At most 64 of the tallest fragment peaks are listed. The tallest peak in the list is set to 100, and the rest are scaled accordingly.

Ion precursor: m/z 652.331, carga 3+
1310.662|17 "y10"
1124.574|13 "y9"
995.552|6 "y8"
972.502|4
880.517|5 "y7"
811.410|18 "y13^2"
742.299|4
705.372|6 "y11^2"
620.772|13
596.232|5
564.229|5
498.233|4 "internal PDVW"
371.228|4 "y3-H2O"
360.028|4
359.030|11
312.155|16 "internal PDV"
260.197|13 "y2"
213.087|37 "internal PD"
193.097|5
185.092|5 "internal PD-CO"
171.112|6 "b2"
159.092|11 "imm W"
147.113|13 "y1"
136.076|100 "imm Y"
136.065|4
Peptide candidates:
  IGYPDVWEDYSKLEIK 0.99
Modified residues: none
Formula: C92H135N19O28
Calculated monoisotopic mass: 1953.9724 Da
Matched intensity: 83%
Bonds covered: 9 of 15
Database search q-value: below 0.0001
Taxon: Caulobacter vibrioides
Neutral mass: 1953.971 Da

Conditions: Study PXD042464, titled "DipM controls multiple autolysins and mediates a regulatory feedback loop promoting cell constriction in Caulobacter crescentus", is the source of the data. This one is from Caulobacter vibrioides. Experimental condition: strain: NA1000 derivative; material: cells; extract: anti-FLAG co-immunoprecipitation after formaldehyde crosslinking. The proteins were cleaved with trypsin. Fragmentation by HCD; spectra measured on Q Exactive Plus.